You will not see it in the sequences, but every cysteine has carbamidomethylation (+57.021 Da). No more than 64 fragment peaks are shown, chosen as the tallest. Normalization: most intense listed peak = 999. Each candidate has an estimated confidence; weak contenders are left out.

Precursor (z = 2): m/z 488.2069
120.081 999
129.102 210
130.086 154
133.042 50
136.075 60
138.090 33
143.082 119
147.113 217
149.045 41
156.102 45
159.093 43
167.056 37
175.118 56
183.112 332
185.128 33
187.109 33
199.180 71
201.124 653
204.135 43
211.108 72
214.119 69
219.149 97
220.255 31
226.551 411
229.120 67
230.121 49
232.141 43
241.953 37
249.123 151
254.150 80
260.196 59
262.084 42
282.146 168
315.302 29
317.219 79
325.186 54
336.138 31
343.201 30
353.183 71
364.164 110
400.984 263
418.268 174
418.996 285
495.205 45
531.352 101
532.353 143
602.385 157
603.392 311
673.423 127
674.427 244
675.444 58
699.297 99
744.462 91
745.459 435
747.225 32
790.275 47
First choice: FEGFMCGK [0.99]
Modifications: only the fixed ones; Molecular formula: C43H62N10O12S2; Intensity explained: 28%; Measured neutral mass: 974.399 Da; Stretches of unproven order: F1-E2, G3-F4
Peak assignments: 120.081 = immonium F | 129.102 = y1-H2O | 130.086 = y1-NH3 | 133.042 = immonium C(cam) | 147.113 = y1 | 187.109 = y2-NH3 | 204.135 = y2 | 249.123 = a2 | 336.138 = int(GFM) | 364.164 = y3 | 495.205 = y4 | 699.297 = y6
Another precursor seems to contribute: EVAAALTGLK/2 at m/z 486.79, with 229.120 = b2 | 260.196 = y2 | 317.219 = y3 | 418.268 = y4 | 531.352 = y5 | 602.385 = y6 | 673.423 = y7 | 744.462 = y8

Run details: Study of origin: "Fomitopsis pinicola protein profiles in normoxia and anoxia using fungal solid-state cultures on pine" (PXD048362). Sampled organism(s): Fomitopsis pinicola. Protease used: trypsin. Instrument for these spectra: Orbitrap Exploris 480.